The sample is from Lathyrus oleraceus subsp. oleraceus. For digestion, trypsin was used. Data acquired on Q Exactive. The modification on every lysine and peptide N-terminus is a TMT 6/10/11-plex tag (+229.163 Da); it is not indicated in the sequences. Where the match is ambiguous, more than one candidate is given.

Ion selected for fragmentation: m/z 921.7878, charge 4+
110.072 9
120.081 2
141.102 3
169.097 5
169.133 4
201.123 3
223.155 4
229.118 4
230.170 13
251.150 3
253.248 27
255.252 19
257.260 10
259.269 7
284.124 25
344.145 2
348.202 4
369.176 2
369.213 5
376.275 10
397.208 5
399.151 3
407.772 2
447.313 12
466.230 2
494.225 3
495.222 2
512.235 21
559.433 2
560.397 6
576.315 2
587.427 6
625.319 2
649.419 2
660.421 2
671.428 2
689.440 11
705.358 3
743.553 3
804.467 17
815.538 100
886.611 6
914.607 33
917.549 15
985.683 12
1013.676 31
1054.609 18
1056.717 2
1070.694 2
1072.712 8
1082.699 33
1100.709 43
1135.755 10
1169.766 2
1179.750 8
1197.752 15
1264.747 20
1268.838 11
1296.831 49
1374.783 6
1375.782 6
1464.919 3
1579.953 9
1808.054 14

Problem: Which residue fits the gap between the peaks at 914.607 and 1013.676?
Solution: The interval measures 99.069 and matches valine (V), residue mass 99.068.

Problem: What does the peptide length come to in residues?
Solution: 28 residues.

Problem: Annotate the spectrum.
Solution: immonium H (110.072) | int(PA-CO) (141.102) | int(PA) (169.097) | int(LD-CO) (201.123) | int(IH-CO) (223.155) | int(LD) (229.118) | tag ion (230.170) | int(IH) (251.150) | int(PAD) (284.124) | int(DID) (344.145) | int(PIH) (348.202) | y1 (376.275) | int(PADI) (397.208) | y2 (447.313) | int(HIDE) (495.222) | int(PADID) (512.235) | a1 (559.433) | y3 (560.397) | int(PIHID) (576.315) | b1 (587.427) | int(PADIDI) (625.319) | y4-H2O (671.428) | y4 (689.440) | int(PIHIDE) (705.358) | y5 (804.467) | b3 (815.538) | a4 (886.611) | b4 (914.607) | y6 (917.549) | a5 (985.683) | b5 (1013.676) | y7 (1054.609) | a6 (1072.712) | b6-H2O (1082.699) | b6 (1100.709) | a7 (1169.766) | b7-H2O (1179.750) | b7 (1197.752) | y9 (1264.747) | a8 (1268.838) | b8 (1296.831) | y10-H2O (1374.783) | y10-NH3 (1375.782) | b10 (1464.919) | b11 (1579.953) | b13 (1808.054)

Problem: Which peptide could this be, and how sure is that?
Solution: KLDVVSPVPADIDIANSVQPIHIDEIAK (99%)

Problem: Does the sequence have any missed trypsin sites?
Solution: Missed after K1; count 1.

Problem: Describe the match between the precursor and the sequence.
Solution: Theoretical m/z = 921.7852, thus error = +2.8 ppm.

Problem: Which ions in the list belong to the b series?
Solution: b1, b3, b4, b5, b6, b7, b8, b10, b11 and b13.

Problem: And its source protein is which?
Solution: formate--tetrahydrofolate ligase (KIW84_066450, A0A9D4WI23, Pisum sativum), residues 68 to 95.